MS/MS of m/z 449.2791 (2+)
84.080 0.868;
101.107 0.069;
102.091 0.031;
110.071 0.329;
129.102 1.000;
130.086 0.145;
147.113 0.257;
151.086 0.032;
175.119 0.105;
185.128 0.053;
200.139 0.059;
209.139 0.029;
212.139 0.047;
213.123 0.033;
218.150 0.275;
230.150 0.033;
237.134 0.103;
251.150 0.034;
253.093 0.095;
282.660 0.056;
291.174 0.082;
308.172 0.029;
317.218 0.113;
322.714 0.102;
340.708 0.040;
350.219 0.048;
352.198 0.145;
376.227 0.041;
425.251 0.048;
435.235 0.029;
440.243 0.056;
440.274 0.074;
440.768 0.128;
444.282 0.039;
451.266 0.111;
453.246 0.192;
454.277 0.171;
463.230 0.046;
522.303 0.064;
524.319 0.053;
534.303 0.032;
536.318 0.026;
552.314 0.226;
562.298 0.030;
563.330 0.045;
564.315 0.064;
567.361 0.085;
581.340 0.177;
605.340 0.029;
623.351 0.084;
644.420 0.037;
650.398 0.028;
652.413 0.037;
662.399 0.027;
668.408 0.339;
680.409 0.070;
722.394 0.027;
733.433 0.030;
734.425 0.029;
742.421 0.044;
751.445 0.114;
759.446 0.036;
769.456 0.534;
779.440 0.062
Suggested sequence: KTTLHVAK (99%)
Molecular formula: C40H72N12O11
Precursor mass error: -0.8 ppm
Residues the ladder does not order: none
Fragment ions: y1 +K = 147.113, y2 +A = 218.150, y3 +V = 317.218, y4 +H = 454.277, y5 +L = 567.361, y6 +T = 668.408, y7 +T = 769.456, b2 +KT = 230.150, b4 +TL = 444.282, b5 +H = 581.340, b5 2+ = 291.174, b6 +V = 680.409, b6 2+ = 340.708, b7 +A = 751.445, b7 2+ = 376.227, y1-H2O = 129.102, y1-NH3 = 130.086, y2-H2O = 200.139, y6-H2O = 650.398, b2-H2O = 212.139, b2-NH3 = 213.123, b5-H2O = 563.330, b5-NH3 = 564.315, b5-NH3 2+ = 282.660, b6-H2O = 662.399, b7-H2O = 733.433, b7-NH3 = 734.425, a1 = 101.107, a6 = 652.413, p-H2O 2+ = 440.274, p-NH3 2+ = 440.768, int HV-CO = 209.139, int HV = 237.134, int LH = 251.150, int HVA = 308.172, int LHV = 350.219, int TLH = 352.198, int TLHV = 451.266, int TTLH = 453.246, imm K-NH3 = 84.080, imm H = 110.071

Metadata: Organism(s): Prevotella intermedia ATCC 25611 = DSM 20706. Sample details: strain: ATCC 25611. Enzyme: trypsin. Mass spectrometer: Orbitrap Fusion Lumos.